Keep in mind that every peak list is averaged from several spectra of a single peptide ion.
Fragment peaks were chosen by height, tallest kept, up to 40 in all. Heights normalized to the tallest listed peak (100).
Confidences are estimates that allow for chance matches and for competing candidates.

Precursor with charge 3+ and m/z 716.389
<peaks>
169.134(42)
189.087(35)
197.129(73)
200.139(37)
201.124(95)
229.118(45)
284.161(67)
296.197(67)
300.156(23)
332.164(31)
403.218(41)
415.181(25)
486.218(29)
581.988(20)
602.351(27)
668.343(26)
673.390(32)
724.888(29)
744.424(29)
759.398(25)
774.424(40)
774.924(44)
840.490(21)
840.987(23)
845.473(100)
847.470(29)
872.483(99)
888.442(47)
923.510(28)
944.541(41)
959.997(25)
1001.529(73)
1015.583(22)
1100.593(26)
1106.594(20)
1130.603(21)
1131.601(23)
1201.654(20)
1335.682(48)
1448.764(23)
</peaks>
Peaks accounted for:
774.924	y13++
923.510	y16++
189.087	b2
403.218	b4
284.161	b3-H2O
Possible peptides: {"STLTPVVISN(deam)M(ox)DEIKELIK": 0.60}

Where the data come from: Sampled organism(s): Escherichia coli. MS2 fragmentation method: HCD.